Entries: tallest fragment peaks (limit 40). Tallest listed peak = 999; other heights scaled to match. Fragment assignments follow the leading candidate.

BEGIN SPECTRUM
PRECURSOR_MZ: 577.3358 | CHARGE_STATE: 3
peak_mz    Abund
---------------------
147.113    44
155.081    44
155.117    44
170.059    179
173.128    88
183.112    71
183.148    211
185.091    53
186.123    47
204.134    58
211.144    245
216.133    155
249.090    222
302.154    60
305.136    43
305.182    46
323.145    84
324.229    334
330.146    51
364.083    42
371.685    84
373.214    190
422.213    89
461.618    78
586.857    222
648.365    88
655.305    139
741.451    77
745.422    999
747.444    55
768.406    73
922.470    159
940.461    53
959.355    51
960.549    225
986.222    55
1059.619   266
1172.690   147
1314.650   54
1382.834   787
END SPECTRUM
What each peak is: 147.113 = y1+, 204.134 = y2+, 305.182 = y3+, 648.365 = y6+, 745.422 = y7+, 373.214 = y7++, 960.549 = y9+, 1059.619 = y10+, 1172.690 = y11+, 586.857 = y11++, 1382.834 = y13+, 461.618 = y13+++, 741.451 = y14++, 249.090 = b2+, 186.123 = y2-H2O+, 185.091 = b2-CH4SO+, 330.146 = b3-H2O+, 183.148 = int PI-CO, 211.144 = int PI, 216.133 = int SK, 324.229 = int PIL
Matches:
1) M[Oxidation]TVPILVSKPPVFTGK [firm, 99%]
Chemical formula: C81H136N18O21S
Error: +0.4 ppm
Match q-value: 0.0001
Protein: Lipoamide acyltransferase component of branched-chain alpha-keto acid dehydrogenase complex, mitochondrial (DBT, P11182)
Residues: 235-250
Precursor neutral mass: 1728.986 Da
Termini: one end was not made by the enzyme
Residues the ladder does not order: M1-T2, P4-I5, S8-K9, P11-F13

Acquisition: Sample species: Homo sapiens. The sample: strain: HCT116; material: cells; treatment: doxorubicin and biotin; dose: doxorubicin 1 µM; biotin 50 µM; time: 24 h; medium: McCoy's 5A with dialyzed FBS; extract: streptavidin enrichment of biotinylated proteins. Enzymatic digestion was performed using trypsin. The measurements were made on Q Exactive. The software merged each recognised isotope cluster into one peak at charge 1.